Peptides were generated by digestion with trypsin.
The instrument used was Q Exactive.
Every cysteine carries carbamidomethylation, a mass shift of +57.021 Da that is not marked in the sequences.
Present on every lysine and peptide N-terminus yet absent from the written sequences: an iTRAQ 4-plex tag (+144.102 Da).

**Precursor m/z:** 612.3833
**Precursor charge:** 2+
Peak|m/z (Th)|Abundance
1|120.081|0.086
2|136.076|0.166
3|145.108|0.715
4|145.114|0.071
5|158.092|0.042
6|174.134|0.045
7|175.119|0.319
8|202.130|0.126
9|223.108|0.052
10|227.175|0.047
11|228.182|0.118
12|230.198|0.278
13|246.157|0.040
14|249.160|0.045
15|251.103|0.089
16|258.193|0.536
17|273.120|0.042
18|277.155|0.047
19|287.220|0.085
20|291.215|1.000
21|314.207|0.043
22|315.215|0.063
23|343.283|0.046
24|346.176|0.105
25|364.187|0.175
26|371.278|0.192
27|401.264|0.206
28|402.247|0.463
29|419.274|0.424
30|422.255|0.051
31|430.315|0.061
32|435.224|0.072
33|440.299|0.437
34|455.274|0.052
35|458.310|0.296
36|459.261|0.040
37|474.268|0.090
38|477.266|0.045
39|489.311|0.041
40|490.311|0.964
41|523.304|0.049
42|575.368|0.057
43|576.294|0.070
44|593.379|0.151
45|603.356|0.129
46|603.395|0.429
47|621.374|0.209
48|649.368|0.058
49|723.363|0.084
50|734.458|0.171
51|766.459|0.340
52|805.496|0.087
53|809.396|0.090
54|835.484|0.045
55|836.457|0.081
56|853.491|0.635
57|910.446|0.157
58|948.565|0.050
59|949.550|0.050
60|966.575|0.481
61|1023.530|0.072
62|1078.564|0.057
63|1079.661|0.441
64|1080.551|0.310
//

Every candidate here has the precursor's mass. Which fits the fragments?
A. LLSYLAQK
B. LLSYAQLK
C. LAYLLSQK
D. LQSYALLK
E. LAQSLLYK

A
How many b and y ions does each candidate match? 13 for A, 9 for B, 5 for C, 3 for D and 3 for E.

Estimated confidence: firm
Fragment ions:
136.076	Imm-Y
145.108	tag ion
223.108	internal-SY-CO
230.198	a1
249.160	internal-YL-CO
251.103	internal-SY
258.193	b1
277.155	internal-YL
291.215	y1
343.283	a2
346.176	internal-LSY-H2O
364.187	internal-LSY
371.278	b2
401.264	y2-H2O
402.247	y2-NH3
419.274	y2
430.315	a3
435.224	internal-SYLA
440.299	b3-H2O
458.310	b3
490.311	y3
593.379	a4
603.395	y4
621.374	b4
734.458	b5
766.459	y5
805.496	b6
835.484	y6-H2O
836.457	y6-NH3
853.491	y6
948.565	y7-H2O
949.550	y7-NH3
966.575	y7